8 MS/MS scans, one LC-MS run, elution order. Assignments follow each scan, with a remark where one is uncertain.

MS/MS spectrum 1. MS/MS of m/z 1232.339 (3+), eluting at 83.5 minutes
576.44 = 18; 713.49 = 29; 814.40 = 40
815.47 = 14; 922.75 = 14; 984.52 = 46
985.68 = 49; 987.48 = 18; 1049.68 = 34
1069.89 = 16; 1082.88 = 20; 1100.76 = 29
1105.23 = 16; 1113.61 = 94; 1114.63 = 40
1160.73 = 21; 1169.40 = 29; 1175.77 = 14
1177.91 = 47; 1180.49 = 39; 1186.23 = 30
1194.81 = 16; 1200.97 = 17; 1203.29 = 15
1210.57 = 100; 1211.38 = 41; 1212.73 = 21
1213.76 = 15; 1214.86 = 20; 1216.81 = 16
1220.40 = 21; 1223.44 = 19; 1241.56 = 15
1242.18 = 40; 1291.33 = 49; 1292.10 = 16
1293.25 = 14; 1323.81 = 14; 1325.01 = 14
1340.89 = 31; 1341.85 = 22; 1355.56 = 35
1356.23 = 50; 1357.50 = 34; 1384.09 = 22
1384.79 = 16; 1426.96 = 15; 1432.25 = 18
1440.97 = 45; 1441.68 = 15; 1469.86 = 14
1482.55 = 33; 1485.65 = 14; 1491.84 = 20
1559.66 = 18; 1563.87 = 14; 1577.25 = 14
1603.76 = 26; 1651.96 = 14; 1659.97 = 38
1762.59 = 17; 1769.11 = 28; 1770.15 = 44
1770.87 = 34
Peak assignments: 576.44 y3 | 713.49 y4 | 814.40 y5 | 815.47 y5 iso1 | 984.52 y7 | 985.68 b12^2 | 987.48 b5 | 1049.68 b13^2 | 1100.76 b6 | 1113.61 y8 | 1114.63 y8 iso1 | 1169.40 y17^2 | 1177.91 b15^2 | 1212.73 y9 | 1213.76 y9 iso1 | 1241.56 b16^2 | 1291.33 b17^2 | 1323.81 y10-17 | 1340.89 y10 | 1341.85 y10 iso1 | 1355.56 b18^2 | 1384.09 b19^2 | 1440.97 b20^2 | 1485.65 b9 | 1559.66 b22^2 | 1603.76 b23^2 | 1659.97 b24^2
Best match: (+229.16)-AEISK(+229.16)LEQQC(+125.05)QQQQQQVEGLTHSLK(+229.16) as its M+1 isotope, fairly high, 85%
Modified residues: a TMT 6/10/11-plex tag on the N-terminus, a TMT 6/10/11-plex tag on K5, N-ethylmaleimide on C10 and a TMT 6/10/11-plex tag on K25
Monoisotopic mass: 3692.9764 Da
Species: Mus musculus
Neutral mass: 3693.995 Da (M+1 peak)

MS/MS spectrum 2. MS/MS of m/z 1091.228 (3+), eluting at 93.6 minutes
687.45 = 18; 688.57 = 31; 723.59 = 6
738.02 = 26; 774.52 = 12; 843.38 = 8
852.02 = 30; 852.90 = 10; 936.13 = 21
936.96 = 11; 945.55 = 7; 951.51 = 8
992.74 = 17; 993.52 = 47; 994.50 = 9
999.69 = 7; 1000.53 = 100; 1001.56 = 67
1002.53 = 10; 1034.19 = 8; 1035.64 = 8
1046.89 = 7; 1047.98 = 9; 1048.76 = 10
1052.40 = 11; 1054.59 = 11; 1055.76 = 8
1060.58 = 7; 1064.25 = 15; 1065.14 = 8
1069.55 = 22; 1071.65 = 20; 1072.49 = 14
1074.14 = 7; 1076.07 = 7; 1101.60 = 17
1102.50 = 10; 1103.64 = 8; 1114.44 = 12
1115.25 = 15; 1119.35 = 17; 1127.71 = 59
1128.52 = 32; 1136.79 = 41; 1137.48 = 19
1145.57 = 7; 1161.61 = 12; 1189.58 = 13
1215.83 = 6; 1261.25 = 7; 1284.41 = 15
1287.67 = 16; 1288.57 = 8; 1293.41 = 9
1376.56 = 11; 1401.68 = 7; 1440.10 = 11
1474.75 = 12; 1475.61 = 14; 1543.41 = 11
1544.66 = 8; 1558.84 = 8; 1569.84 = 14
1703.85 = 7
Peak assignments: 687.45 y4 | 688.57 b10^2 | 738.02 b11^2 | 774.52 y5 | 852.02 b12^2 | 936.13 b14^2 | 951.51 b6 | 1000.53 y7 | 1001.56 y7 iso1 | 1052.40 b7 | 1101.60 y8 | 1102.50 y8 iso1 | 1127.71 b17-18^2 | 1136.79 b17^2 | 1189.58 b8 | 1287.67 y9 | 1288.57 y9 iso1 | 1293.41 b20^2 | 1401.68 y10 | 1474.75 b11 | 1475.61 b11 iso1 | 1569.84 y12
Best match: (+229.16)-AFQFVETHGEVC(+125.05)PANWTPESPTIK(+229.16), high, 99%
Modified residues: a TMT 6/10/11-plex tag on the N-terminus, N-ethylmaleimide on C12 and a TMT 6/10/11-plex tag on K24
Monoisotopic mass: 3270.6425 Da
Neutral mass: 3270.662 Da

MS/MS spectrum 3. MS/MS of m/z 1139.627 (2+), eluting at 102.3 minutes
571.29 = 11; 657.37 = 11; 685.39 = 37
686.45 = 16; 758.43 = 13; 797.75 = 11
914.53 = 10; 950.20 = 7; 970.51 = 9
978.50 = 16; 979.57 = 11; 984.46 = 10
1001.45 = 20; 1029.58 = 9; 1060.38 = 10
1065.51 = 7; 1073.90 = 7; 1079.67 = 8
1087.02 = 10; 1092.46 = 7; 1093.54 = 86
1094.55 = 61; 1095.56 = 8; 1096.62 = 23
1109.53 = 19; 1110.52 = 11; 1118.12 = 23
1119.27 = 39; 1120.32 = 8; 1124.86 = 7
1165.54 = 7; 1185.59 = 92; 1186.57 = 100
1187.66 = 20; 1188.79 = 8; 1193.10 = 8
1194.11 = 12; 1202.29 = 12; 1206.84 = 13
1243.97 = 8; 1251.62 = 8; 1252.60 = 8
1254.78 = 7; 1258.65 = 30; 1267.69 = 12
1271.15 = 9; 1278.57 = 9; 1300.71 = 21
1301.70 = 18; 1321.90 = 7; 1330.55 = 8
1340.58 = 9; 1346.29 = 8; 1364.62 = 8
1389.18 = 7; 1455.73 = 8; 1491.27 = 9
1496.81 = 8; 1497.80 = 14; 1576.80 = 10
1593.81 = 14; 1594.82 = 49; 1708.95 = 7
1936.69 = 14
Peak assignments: 571.29 b2 | 657.37 a3 | 685.39 b3 | 686.45 b3 iso1 | 797.75 y15^2 | 914.53 y8 | 978.50 b6 | 979.57 b6 iso1 | 984.46 y9-17 | 1001.45 y9 | 1065.51 a7 | 1093.54 b7 | 1094.55 b7 iso1 | 1096.62 y10-18 | 1185.59 y11 | 1300.71 y12 | 1301.70 y12 iso1 | 1364.62 b10 | 1496.81 y14 | 1576.80 y15-17 | 1593.81 y15
Best match: (+229.16)-LC(+125.05)NPPVN(+0.98)AISPTVITEVR, medium, 75%
Neutral mass: 2277.239 Da

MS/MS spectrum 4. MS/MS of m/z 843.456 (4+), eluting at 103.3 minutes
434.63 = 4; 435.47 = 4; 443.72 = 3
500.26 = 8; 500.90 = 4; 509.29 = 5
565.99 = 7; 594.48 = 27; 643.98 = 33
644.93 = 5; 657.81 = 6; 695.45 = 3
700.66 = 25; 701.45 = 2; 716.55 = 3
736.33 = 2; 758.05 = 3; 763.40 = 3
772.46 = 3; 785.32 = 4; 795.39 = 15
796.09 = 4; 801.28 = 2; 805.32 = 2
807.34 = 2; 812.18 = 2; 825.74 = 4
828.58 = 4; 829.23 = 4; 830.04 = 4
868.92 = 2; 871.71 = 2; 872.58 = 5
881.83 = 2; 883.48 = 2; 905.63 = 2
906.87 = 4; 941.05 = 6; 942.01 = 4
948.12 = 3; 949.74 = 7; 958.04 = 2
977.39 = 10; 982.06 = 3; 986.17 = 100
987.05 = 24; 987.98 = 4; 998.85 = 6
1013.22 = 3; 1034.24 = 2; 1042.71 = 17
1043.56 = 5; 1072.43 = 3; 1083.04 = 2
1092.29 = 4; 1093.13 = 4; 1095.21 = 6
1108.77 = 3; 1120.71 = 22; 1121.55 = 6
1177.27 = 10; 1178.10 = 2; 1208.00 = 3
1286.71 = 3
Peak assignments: 594.48 b10^2 | 643.98 b11^2 | 700.66 b12^2 | 716.55 b5 | 830.04 y15^2 | 977.39 y18-18^2 or y18-17^2 | 986.17 y18^2 | 1042.71 y19^2 | 1092.29 y20^2 | 1120.71 y21^2 | 1177.27 y22^2 | 1286.71 b11
Best match: (+229.16)-GTSLQSTILGVIPNTPDPASDTQDLPPLHR as its M+1 isotope, low, 60%
Neutral mass: 3369.795 Da (M+1 peak)

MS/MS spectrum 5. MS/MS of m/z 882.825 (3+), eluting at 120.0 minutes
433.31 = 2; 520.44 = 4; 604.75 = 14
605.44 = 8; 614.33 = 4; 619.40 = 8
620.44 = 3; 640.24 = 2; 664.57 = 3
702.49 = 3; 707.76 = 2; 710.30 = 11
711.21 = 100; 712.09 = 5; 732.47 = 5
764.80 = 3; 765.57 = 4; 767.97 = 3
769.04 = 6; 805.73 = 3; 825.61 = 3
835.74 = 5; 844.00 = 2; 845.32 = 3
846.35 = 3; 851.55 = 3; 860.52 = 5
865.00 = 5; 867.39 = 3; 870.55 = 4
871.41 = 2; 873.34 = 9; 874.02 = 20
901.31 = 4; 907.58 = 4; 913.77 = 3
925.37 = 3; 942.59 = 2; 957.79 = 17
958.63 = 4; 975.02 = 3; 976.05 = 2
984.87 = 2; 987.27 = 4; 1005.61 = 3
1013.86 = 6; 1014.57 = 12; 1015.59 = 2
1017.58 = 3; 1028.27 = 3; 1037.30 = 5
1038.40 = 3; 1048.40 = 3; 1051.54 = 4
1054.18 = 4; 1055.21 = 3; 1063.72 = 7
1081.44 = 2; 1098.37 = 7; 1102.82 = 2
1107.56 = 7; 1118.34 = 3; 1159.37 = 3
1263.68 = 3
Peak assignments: 433.31 y2 | 520.44 y3 | 619.40 y4 | 620.44 y4 iso1 | 710.30 y12^2 | 732.47 y5 | 942.59 y7-18 | 957.79 b16^2 | 1014.57 b17^2 | 1017.58 y8
Best match: (+229.16)-LLEASHAFEVSDTGN(+0.98)LIVSGK(+229.16), fairly high, 95%
Modified residues: a TMT 6/10/11-plex tag on the N-terminus, deamidation on N15 and a TMT 6/10/11-plex tag on K21
Monoisotopic mass: 2645.4318 Da
Species: Mus musculus
Neutral mass: 2645.453 Da

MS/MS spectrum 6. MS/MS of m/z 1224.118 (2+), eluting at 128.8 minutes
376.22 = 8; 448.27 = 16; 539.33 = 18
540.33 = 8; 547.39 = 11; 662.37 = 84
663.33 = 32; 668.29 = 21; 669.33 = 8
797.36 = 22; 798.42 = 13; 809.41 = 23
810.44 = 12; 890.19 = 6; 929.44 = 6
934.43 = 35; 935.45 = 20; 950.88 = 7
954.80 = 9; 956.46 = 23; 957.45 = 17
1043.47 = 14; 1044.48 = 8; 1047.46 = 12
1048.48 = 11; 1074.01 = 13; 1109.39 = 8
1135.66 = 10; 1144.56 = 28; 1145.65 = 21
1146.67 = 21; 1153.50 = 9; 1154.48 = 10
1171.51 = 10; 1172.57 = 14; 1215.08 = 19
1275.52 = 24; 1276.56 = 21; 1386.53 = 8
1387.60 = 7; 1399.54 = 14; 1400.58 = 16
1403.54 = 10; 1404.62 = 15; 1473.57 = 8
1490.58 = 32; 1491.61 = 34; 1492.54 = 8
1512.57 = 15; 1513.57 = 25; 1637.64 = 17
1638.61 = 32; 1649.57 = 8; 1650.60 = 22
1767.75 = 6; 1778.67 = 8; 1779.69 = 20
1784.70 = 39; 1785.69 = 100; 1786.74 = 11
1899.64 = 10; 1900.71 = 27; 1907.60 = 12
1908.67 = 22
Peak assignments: 376.22 y1 | 448.27 b2 | 539.33 y2 | 540.33 y2 iso1 | 547.39 b3 | 662.37 b4 | 663.33 b4 iso1 | 668.29 y3 | 669.33 y3 iso1 | 797.36 y4 | 798.42 y4 iso1 | 809.41 b5 | 810.44 b5 iso1 | 890.19 b12^2 | 934.43 y5 | 935.45 y5 iso1 | 950.88 y12^2 | 956.46 b6 | 957.45 b6 iso1 | 1043.47 b7 | 1044.48 b7 iso1 | 1047.46 y6 | 1153.50 b8-18 | 1154.48 b8-17 | 1171.51 b8 | 1275.52 y7 | 1276.56 y7 iso1 | 1386.53 y8-17 | 1387.60 y8-17 iso1 | 1399.54 b9 | 1403.54 y8 | 1473.57 y9-17 | 1490.58 y9 | 1491.61 y9 iso1 | 1512.57 b10 | 1637.64 y10 | 1767.75 y11-17 | 1778.67 b12 | 1784.70 y11
Best match: (+229.16)-AFVDFFSQC(+125.05)LHEEYK(+229.16) as its M+1 isotope, high, 99%
Modified residues: a TMT 6/10/11-plex tag on the N-terminus, N-ethylmaleimide on C9 and a TMT 6/10/11-plex tag on K15
Monoisotopic mass: 2445.2081 Da
Species: Mus musculus
Neutral mass: 2446.221 Da (M+1 peak)

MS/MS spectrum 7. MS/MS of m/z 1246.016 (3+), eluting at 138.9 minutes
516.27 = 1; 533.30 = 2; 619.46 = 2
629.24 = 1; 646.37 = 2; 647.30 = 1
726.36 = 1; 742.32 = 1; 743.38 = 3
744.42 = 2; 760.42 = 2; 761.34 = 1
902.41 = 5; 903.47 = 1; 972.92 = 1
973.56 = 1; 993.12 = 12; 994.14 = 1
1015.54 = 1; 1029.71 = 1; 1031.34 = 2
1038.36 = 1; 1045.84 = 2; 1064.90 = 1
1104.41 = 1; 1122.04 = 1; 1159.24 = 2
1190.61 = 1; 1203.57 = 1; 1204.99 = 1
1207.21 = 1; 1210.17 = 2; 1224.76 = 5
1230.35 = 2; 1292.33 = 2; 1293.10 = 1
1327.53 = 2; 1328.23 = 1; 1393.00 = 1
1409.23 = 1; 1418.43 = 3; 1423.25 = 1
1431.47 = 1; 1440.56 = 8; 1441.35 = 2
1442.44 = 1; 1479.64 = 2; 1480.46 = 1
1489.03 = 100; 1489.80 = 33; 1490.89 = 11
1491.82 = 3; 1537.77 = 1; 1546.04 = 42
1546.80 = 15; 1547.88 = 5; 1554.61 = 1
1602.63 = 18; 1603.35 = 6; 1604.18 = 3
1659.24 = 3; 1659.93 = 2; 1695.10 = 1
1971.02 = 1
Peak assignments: 619.46 y3 | 646.37 b6 | 647.30 b6 iso1 | 760.42 b7 | 761.34 b7 iso1 | 902.41 y6 | 903.47 y6 iso1 | 993.12 y23^3 | 1292.33 y19^2 | 1440.56 y22^2 | 1489.03 y23^2 | 1546.04 y24^2 | 1602.63 y25^2 | 1659.24 y26^2
Best match: NFSAIINPPQAC(+125.05)ILAIGASEDK(+229.16)LIPADNEK(+229.16), high, 99%
Modified residues: N-ethylmaleimide on C12, a TMT 6/10/11-plex tag on K22 and a TMT 6/10/11-plex tag on K30
Monoisotopic mass: 3734.9959 Da
Species: Mus musculus
Neutral mass: 3735.026 Da

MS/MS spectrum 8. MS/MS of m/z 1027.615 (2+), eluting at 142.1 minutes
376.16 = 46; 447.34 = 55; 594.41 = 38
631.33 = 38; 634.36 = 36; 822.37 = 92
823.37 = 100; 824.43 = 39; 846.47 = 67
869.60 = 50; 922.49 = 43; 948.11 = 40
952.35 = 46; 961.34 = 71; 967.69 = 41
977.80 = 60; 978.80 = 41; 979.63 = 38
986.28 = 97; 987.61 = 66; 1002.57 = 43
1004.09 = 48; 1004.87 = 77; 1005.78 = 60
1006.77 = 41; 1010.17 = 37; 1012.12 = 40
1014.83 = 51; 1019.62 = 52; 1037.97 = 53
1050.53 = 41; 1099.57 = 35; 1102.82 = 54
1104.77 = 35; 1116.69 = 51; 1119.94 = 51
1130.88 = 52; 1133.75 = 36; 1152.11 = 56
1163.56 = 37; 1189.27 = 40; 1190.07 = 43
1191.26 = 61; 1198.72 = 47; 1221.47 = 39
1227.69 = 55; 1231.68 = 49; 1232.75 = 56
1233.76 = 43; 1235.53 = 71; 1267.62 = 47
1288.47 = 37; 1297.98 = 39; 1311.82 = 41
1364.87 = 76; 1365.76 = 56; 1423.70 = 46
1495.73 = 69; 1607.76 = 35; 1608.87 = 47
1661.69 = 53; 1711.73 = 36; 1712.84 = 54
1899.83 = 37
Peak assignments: 376.16 y1 | 447.34 y2 | 631.33 y4 | 822.37 b5 | 1004.87 y7 | 1005.78 y7 iso1 | 1050.53 b7 | 1133.75 y8 | 1163.56 b8 | 1232.75 y9 | 1233.76 y9 iso1 | 1423.70 b10 | 1607.76 b12 | 1711.73 y13
Best match: (+229.16)-LSYNDVQ(+0.98)LFLAIAK(+229.16), very low, 20%; alternatively (+229.16)-LSYN(+0.98)DVQLFLAIAK(+229.16), very low, 15%
Neutral mass: 2053.215 Da

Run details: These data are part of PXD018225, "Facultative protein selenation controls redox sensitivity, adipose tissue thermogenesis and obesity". The origin of the sample is Mus musculus. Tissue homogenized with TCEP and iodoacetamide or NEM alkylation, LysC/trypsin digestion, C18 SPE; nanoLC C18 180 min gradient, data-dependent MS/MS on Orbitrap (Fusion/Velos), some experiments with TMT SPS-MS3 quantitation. Proteins were proteolysed with trypsin. Precursors were fragmented using CID; instrument: LTQ Orbitrap Velos. Fragment m/z values are accurate only to about 0.5.